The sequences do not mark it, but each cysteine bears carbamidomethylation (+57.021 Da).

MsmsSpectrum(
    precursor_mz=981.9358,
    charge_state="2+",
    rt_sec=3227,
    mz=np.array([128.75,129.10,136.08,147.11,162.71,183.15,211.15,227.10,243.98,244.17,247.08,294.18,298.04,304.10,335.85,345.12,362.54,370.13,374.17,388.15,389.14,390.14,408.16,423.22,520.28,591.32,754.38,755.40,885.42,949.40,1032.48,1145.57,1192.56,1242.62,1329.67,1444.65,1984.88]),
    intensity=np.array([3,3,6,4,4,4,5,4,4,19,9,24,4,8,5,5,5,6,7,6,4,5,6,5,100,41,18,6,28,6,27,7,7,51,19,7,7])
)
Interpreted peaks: 147.11: y1, 294.18: y2, 423.22: y3, 520.28: y4, 591.32: y5, 754.38: y6, 885.42: y7, 1032.48: y8, 1145.57: y9, 1242.62: y10, 1329.67: y11, 247.08: b2, 304.10: b3, 129.10: y1-H2O, 183.15: int. PI-CO, 211.15: int. PI, 227.10: int. PE, 374.17: int. PEF, 388.15: int. DGSQ, 136.08: imm(Y)
ID: MDGSQDSPIFMYAPEFK
Match confidence: very high
Formula: C88H127N19O28S2
Error: +1.6 ppm
Intensity explained: 79%
Bond coverage: 13 of 16
Protein's organism: Homo sapiens
Observed mass: 1961.857 Da
Order not shown by the fragments: M1-D2, S4-D6

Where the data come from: Derived from Homo sapiens. Note that fragmentation was by HCD.